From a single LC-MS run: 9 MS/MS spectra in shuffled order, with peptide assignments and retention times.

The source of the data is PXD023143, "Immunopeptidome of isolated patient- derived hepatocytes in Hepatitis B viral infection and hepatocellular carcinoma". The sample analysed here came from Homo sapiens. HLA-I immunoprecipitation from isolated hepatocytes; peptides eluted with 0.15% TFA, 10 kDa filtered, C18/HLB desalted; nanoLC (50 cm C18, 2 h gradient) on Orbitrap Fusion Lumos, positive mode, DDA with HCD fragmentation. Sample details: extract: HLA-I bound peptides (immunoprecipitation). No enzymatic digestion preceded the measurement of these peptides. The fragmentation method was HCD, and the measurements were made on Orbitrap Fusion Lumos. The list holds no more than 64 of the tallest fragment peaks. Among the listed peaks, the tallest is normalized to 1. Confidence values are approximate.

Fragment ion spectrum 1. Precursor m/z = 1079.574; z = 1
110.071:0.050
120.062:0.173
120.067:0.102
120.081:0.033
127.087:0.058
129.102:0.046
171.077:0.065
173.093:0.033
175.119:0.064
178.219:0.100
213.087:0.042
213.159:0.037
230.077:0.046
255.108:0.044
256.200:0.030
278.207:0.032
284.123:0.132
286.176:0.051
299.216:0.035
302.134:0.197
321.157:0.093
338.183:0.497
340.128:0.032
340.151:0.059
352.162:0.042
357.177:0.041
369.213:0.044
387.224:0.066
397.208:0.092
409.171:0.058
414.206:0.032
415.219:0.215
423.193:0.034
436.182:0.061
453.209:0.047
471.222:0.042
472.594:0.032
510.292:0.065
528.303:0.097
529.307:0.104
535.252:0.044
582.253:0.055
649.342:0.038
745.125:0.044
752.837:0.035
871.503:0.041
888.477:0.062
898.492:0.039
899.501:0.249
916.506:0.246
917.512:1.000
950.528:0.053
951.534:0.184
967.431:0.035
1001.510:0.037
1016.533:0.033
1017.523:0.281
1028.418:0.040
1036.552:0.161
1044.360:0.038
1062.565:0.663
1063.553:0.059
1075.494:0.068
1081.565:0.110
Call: ETALLVDRY [confident]
Fragment assignments: [(338.183, "y2"), (415.219, "b4"), (302.134, "b3"), (528.303, "b5"), (397.208, "b4-H2O"), (387.224, "a4"), (510.292, "b5-H2O"), (950.528, "y8"), (286.176, "TAL internal"), (453.209, "y3"), (535.252, "y4-NH3"), (898.492, "b8")]
Retention time: 57.7 min

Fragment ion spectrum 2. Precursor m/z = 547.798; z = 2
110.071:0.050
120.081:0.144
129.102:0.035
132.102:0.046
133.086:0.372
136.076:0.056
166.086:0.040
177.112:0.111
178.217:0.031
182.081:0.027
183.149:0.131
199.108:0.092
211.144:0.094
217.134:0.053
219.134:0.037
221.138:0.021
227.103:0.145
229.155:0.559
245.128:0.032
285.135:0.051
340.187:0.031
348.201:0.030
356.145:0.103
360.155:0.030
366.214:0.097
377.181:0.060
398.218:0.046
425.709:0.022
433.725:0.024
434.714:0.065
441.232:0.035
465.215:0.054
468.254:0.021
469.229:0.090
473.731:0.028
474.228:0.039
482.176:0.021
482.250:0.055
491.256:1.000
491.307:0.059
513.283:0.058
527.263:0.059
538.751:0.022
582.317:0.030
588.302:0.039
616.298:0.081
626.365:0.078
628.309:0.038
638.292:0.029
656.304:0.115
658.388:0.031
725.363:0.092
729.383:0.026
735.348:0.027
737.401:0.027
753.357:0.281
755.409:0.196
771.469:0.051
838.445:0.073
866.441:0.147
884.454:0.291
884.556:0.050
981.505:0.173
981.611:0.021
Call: LPEELFHPL [confident]
Fragment assignments: [(491.256, "y8++"), (229.155, "y2"), (884.454, "y7"), (753.357, "PEELFH internal"), (755.409, "y6"), (981.505, "y8"), (866.441, "b7"), (227.103, "PE internal"), (120.081, "immonium F"), (183.149, "a2"), (356.145, "PEE internal"), (366.214, "y3"), (211.144, "b2"), (199.108, "PE-CO internal"), (469.229, "b4"), (616.298, "PEELF internal"), (626.365, "y5"), (838.445, "a7"), (527.263, "ELFH internal"), (513.283, "y4"), (482.250, "b8++"), (285.135, "FH internal"), (110.071, "immonium H"), (398.218, "LFH internal"), (132.102, "y1"), (441.232, "a4"), (340.187, "b3"), (582.317, "b5"), (348.201, "y3-H2O"), (737.401, "y6-H2O"), (729.383, "b6"), (433.725, "b7++")]
Retention time: 76.7 min

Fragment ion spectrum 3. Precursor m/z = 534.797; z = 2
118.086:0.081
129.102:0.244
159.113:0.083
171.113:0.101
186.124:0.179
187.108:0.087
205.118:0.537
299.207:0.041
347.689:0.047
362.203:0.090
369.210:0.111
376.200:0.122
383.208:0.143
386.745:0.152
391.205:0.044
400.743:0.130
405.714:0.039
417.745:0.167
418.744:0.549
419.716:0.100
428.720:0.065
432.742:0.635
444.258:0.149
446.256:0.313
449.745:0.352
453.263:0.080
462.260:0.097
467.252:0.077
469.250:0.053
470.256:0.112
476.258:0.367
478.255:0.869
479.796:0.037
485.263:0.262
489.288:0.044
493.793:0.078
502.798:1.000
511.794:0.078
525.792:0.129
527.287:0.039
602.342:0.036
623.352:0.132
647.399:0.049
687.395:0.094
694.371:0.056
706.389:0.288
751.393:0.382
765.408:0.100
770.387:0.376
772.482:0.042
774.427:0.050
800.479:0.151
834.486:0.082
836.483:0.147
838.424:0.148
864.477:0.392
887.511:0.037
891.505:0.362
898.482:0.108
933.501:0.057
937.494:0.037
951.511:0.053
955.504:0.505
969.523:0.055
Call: IGKM(ox)RYVSV [confident]
Fragment assignments: [(502.798, "parent-CH4SO++"), (478.255, "y8++"), (432.742, "b7++"), (205.118, "y2"), (955.504, "y8"), (864.477, "b7"), (770.387, "y6"), (476.258, "b8++"), (891.505, "y8-CH4SO"), (449.745, "y7++"), (446.256, "y8-CH4SO++"), (706.389, "y6-CH4SO"), (186.124, "GK internal"), (417.745, "y7-CH4SO++"), (800.479, "b7-CH4SO"), (836.483, "a7"), (383.208, "b6++"), (623.352, "y5"), (525.792, "parent-H2O++"), (898.482, "y7"), (171.113, "b2"), (765.408, "b6"), (187.108, "y2-H2O"), (834.486, "y7-CH4SO"), (118.086, "y1"), (467.252, "y4"), (933.501, "b8-H2O"), (469.250, "y8-H2O++"), (951.511, "b8"), (299.207, "b3"), (937.494, "y8-H2O"), (887.511, "b8-CH4SO"), (602.342, "b5")]
Retention time: 35.1 min

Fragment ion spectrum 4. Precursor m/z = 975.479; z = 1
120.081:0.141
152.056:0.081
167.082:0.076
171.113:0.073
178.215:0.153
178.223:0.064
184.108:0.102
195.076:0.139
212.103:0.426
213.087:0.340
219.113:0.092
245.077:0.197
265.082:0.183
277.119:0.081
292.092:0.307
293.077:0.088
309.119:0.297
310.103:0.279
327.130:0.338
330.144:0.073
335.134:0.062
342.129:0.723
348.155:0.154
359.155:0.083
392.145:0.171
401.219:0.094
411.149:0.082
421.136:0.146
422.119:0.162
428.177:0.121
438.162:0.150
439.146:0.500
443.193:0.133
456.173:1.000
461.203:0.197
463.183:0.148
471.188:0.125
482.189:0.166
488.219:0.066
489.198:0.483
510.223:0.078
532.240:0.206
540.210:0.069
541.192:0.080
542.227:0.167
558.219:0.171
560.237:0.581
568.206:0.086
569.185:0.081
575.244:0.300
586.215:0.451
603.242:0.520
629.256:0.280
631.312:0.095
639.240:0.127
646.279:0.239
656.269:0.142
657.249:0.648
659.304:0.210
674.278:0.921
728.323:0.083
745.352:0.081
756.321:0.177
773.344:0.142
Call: NPDEFAVAL [confident]
Fragment assignments: [(456.173, "b4"), (674.278, "b6"), (342.129, "PDE internal"), (657.249, "b6-NH3"), (560.237, "PDEFA internal"), (603.242, "b5"), (439.146, "b4-NH3"), (489.198, "PDEF internal"), (586.215, "b5-NH3"), (212.103, "b2"), (327.130, "b3"), (575.244, "a5"), (646.279, "a6"), (659.304, "PDEFAV internal"), (756.321, "b7-NH3"), (392.145, "DEF internal"), (348.155, "EFA internal"), (438.162, "b4-H2O"), (463.183, "DEFA internal"), (773.344, "b7"), (656.269, "b6-H2O"), (120.081, "immonium F"), (428.177, "a4"), (184.108, "a2"), (745.352, "a7"), (330.144, "EFA-H2O internal")]
Retention time: 77.2 min

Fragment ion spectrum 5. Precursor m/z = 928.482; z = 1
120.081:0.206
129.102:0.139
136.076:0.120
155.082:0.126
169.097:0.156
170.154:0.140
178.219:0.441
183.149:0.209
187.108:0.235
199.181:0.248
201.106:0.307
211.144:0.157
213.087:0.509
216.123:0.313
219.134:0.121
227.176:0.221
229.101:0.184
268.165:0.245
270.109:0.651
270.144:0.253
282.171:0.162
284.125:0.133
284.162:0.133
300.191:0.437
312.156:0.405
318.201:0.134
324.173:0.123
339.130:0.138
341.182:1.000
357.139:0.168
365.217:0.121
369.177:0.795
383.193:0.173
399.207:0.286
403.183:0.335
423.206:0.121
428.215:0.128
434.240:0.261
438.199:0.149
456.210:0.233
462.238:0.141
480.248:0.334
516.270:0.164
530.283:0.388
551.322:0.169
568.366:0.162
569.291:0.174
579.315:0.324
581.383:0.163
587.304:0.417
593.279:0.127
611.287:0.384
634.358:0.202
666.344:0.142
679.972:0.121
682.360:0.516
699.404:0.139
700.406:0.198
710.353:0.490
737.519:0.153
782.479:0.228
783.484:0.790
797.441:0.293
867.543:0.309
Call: MPIGPDVSL [confident]
Fragment assignments: [(682.360, "a7"), (710.353, "b7"), (300.191, "y3-H2O"), (587.304, "y6"), (530.283, "y5"), (611.287, "b6"), (201.106, "a2"), (797.441, "y8"), (399.207, "b4"), (229.101, "b2"), (569.291, "y6-H2O"), (318.201, "y3"), (593.279, "b6-H2O"), (219.134, "y2")]
Retention time: 75.9 min

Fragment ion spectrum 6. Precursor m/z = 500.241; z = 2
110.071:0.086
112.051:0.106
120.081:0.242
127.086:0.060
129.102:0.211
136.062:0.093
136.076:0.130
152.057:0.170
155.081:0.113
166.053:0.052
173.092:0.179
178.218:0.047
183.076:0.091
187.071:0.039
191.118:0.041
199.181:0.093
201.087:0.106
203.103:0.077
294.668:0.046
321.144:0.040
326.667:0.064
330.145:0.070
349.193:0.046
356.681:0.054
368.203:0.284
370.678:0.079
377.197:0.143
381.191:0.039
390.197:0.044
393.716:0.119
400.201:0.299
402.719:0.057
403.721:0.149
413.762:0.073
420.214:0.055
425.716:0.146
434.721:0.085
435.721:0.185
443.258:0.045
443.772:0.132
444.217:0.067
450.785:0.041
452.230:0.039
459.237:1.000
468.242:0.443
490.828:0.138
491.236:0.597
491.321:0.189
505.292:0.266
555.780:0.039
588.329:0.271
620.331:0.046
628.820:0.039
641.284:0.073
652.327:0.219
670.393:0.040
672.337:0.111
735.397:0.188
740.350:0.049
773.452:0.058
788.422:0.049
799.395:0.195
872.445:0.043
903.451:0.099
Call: EAFM(ox)KRAM [confident]
Fragment assignments: [(491.236, "parent-H2O++"), (468.242, "parent-CH4SO++"), (400.201, "y6++"), (368.203, "y6-CH4SO++"), (588.329, "y5-CH4SO"), (505.292, "y4"), (120.081, "immonium F"), (652.327, "y5"), (799.395, "y6"), (735.397, "y6-CH4SO"), (435.721, "y7++"), (173.092, "a2"), (403.721, "y7-CH4SO++"), (425.716, "b7++"), (377.197, "y3"), (201.087, "b2"), (183.076, "b2-H2O"), (330.145, "b3-H2O"), (326.667, "y5++"), (294.668, "y5-CH4SO++"), (390.197, "b6++"), (381.191, "b6-H2O++")]
Retention time: 27.5 min

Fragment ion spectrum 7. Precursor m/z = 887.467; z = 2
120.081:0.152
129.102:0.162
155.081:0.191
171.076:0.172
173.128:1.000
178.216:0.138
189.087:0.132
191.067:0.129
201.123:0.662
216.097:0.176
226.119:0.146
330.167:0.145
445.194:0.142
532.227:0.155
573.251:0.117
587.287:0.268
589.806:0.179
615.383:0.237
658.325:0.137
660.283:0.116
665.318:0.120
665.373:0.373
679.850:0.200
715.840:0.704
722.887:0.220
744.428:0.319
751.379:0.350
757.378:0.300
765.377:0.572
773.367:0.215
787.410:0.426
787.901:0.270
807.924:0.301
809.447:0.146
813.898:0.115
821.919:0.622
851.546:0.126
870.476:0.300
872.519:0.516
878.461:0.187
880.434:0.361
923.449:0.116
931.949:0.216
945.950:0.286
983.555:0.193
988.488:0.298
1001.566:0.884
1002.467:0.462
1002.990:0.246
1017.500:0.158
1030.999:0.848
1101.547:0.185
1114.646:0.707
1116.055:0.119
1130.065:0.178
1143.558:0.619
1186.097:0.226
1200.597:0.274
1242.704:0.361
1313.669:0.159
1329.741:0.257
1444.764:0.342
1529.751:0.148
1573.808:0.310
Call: SLEDSQIEKERDVIL [confident]
Fragment assignments: [(173.128, "a2"), (1001.566, "y8"), (1114.646, "y9"), (715.840, "b12++"), (201.123, "b2"), (821.919, "b14++"), (765.377, "b13++"), (872.519, "y7"), (787.410, "y13++"), (665.373, "y11++"), (1242.704, "y10"), (1444.764, "y12"), (744.428, "y6"), (1573.808, "y13"), (1329.741, "y11"), (615.383, "y5"), (722.887, "y12++"), (773.367, "b7"), (983.555, "y8-H2O"), (878.461, "parent-H2O++"), (216.097, "SQ internal"), (532.227, "b5"), (1529.751, "b13"), (330.167, "b3"), (445.194, "b4"), (658.325, "b11++"), (660.283, "b6")]
Retention time: 59.6 min

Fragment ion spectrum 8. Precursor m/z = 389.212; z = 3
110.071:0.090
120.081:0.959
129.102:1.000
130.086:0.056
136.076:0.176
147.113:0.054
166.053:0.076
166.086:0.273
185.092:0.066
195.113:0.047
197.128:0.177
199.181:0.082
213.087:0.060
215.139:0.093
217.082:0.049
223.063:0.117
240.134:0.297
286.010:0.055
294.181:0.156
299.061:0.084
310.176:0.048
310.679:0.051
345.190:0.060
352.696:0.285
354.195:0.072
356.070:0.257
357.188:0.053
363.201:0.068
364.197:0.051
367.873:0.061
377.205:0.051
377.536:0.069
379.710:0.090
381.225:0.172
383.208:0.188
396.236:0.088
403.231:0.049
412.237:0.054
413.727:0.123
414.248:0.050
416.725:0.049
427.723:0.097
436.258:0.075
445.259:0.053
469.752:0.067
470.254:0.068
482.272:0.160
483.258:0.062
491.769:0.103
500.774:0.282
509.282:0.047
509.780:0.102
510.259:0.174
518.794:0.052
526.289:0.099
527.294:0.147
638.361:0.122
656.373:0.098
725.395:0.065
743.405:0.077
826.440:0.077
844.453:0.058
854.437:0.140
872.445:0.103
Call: ELREKSEKF [confident]
Fragment assignments: [(120.081, "immonium F"), (500.774, "b8++"), (166.086, "y1"), (383.208, "parent-H2O+++"), (510.259, "y4"), (381.225, "b3-H2O"), (294.181, "y2"), (854.437, "b7-H2O"), (491.769, "b8-H2O++"), (872.445, "b7"), (656.373, "b5"), (427.723, "b7-H2O++"), (215.139, "a2"), (396.236, "REK-H2O internal"), (743.405, "b6"), (363.201, "b6-H2O++"), (725.395, "b6-H2O"), (844.453, "a7"), (518.794, "y8++"), (414.248, "REK internal"), (217.082, "SE internal")]
Retention time: 24.7 min

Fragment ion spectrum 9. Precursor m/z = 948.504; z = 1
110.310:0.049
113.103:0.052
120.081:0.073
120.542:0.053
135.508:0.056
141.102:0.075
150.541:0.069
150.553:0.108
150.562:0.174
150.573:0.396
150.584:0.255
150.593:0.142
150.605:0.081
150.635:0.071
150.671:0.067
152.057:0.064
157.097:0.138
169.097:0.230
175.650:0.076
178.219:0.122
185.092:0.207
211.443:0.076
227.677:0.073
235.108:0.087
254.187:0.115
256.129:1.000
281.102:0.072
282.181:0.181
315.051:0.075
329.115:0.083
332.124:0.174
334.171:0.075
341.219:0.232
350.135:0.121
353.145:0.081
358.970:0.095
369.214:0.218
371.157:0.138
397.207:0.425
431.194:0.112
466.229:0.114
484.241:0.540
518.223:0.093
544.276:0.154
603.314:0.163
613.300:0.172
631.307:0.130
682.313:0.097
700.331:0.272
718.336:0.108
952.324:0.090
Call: PTGDLFSVL [confident]
Fragment assignments: [(256.129, "b3"), (484.241, "b5"), (700.331, "b7-H2O"), (613.300, "b6-H2O"), (603.314, "a6"), (371.157, "b4"), (631.307, "b6"), (466.229, "b5-H2O"), (718.336, "b7"), (353.145, "b4-H2O"), (120.081, "immonium F")]
Retention time: 86.4 min